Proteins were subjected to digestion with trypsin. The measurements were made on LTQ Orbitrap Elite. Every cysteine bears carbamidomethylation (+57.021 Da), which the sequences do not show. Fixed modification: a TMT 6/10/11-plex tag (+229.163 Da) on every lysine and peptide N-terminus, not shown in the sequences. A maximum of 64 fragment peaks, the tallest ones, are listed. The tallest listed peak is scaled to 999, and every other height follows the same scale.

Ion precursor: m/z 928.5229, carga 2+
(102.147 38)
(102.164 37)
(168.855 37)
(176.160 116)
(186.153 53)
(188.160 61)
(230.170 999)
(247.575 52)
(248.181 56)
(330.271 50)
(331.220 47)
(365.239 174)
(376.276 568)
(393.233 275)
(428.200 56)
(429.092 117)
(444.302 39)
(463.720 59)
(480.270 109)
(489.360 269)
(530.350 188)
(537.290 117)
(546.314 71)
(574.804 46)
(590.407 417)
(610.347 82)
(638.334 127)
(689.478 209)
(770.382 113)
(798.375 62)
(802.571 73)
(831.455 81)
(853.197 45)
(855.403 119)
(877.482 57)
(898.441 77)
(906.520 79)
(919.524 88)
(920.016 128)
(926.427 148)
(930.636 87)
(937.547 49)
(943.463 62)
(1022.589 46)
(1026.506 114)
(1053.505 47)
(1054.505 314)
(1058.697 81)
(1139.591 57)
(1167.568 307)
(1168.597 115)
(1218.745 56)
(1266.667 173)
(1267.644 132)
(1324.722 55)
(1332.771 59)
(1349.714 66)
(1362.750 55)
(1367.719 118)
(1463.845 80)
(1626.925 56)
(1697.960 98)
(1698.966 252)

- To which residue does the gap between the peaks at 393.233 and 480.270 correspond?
  The spacing comes out at 87.037. That corresponds to serine (S), residue mass 87.032.

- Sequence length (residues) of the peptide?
  The peptide has 13 residues.

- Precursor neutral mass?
  Taking the proton mass 1.00728 off the m/z and then multiplying by 2 gives 1855.031 Da.

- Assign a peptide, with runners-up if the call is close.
  1. YSGTCGAQLVTLK - confident, 99%

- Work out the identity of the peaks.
  230.170 (cleaved tag), 365.239 (a1), 376.276 (y1), 393.233 (b1), 480.270 (b2), 489.360 (y2), 537.290 (b3), 590.407 (y3), 638.334 (b4), 689.478 (y4), 798.375 (b5), 802.571 (y5), 855.403 (b6), 919.524 (p-H2O++), 920.016 (p-NH3++), 926.427 (b7), 930.636 (y6), 1058.697 (y8), 1167.568 (b9)

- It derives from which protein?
  Lysosome-associated membrane glycoprotein 1 (Lamp1, P14562), residues 256 to 268.

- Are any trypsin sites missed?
  No.

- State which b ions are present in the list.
  b1, b2, b3, b4, b5, b6, b7 and b9.

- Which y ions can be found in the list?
  y1, y2, y3, y4, y5, y6 and y8.